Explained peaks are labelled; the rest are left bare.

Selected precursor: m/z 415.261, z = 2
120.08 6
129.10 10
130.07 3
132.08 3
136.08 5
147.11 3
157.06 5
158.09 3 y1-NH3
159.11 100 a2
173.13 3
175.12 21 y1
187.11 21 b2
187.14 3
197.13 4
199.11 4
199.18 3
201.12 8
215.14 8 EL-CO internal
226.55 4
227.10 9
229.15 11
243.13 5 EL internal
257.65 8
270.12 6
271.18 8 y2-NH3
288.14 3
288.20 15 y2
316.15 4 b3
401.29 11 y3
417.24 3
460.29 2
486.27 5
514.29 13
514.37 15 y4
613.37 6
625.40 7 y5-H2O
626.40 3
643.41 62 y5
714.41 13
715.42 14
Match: SVELIIR, probability 0.99
Modified residues: none
Molecular formula: C37H68N10O11
Intensity explained: 64%
Bond coverage: 5 of 6
Source protein: HEAT repeat-containing protein (Ferpe_1712, H9UE25)
Protein positions: 1326-1332
Species: Fervidobacterium pennivorans

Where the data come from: Taxonomy: Fervidobacterium pennivorans DSM 9078. Sample conditions: strain: DSM 9078; genome: CP003260. Proteins were subjected to digestion with trypsin. Note that the instrument was Orbitrap Exploris 480.